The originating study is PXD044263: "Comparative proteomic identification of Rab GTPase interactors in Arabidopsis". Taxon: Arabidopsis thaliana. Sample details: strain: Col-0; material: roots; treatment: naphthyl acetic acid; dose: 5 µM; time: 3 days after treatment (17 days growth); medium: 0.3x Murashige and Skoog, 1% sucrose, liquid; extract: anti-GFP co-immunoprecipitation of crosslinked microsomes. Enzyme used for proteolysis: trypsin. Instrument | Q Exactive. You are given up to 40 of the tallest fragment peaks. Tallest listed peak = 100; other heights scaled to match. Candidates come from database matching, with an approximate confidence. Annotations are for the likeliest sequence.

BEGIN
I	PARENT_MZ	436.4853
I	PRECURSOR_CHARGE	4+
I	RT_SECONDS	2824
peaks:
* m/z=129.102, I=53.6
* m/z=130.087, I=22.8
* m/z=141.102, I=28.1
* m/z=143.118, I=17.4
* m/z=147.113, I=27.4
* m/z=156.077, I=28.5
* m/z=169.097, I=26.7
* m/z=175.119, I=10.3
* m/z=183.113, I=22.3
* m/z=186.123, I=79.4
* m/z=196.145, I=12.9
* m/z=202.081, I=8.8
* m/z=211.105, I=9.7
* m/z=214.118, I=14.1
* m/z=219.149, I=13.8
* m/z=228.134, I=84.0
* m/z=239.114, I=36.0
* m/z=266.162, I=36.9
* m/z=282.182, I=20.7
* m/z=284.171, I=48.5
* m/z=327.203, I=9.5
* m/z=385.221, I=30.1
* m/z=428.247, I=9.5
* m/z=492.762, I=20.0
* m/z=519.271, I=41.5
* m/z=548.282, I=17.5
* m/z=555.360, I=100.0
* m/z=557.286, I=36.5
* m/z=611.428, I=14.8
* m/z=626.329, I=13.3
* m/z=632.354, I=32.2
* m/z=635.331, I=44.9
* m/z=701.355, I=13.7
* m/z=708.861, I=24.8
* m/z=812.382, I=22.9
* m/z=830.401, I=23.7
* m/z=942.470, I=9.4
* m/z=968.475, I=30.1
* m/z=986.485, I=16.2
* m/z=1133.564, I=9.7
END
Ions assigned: 147.113 [y1 +K], 284.171 [y2 +H], 385.221 [y3 +T], 492.762 [y8^2], 557.286 [y9^2 +E], 635.331 [y11^2 +GV], 708.861 [y12^2 +F], 228.134 [b2 +IN], 327.203 [b3 +V], 129.102 [y1-H2O], 130.087 [y1-NH3], 266.162 [y2-H2O], 548.282 [y9-H2O^2], 626.329 [y11-H2O^2], 211.105 [b2-NH3]
First choice: INVFGVENRDTLTHK
Confidence: 0.99
Could also be: none found
Mods: none
Calculated monoisotopic mass: 1741.9111 Da
Residues whose order the peaks leave open: I1-N2, G5-V6, N8-L12